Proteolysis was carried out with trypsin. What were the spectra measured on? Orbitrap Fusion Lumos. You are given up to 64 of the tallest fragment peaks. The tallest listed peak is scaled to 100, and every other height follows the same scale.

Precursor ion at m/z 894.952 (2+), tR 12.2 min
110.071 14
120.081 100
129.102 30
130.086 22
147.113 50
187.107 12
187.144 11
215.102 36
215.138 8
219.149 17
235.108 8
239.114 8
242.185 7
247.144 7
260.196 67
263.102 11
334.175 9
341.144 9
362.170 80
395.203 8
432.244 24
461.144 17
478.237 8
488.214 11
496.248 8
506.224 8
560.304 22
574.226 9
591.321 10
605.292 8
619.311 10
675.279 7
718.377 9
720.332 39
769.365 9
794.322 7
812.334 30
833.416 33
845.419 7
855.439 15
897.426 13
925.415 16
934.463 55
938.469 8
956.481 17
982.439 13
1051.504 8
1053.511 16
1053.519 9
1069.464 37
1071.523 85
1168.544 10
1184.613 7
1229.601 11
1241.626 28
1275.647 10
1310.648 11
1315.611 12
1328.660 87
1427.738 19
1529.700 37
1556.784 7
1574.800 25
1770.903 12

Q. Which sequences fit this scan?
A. VDFVSGLHTLC[Carbamidomethyl]GAGDIK
Estimated confidence: very strong, 99%

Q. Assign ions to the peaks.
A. 120.081 = imm F | 1328.660 = y13 | 1071.523 = y10 | 362.170 = b3 | 260.196 = y2 | 934.463 = y9 | 147.113 = y1 | 720.332 = y7 | 1529.700 = b15 | 215.102 = b2 | 833.416 = y8 | 129.102 = y1-H2O | 1241.626 = y12 | 1574.800 = y15 | 432.244 = y4 | 130.086 = y1-NH3 | 560.304 = y6 | 1427.738 = y14 | 956.481 = b9 | 219.149 = internal-FV-CO | 1053.511 = y10-H2O | 855.439 = b8 | 110.071 = imm H | 187.107 = a2 | 263.102 = internal-DF | 1229.601 = b11 | 187.144 = internal-TL-CO | 1310.648 = y13-H2O | 334.175 = a3 | 718.377 = b7 | 235.108 = internal-DF-CO | 215.138 = internal-TL | 938.469 = b9-H2O | 395.203 = internal-SGLH | 605.292 = b6 | 239.114 = internal-HT | 1184.613 = y11 | 247.144 = internal-FV | 845.419 = y16++ | 1556.784 = y15-H2O | 242.185 = y2-H2O

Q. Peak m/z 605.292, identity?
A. Ion b6 is the peak at m/z 605.292: the first 6 residues (VDFVSG), charge 1+.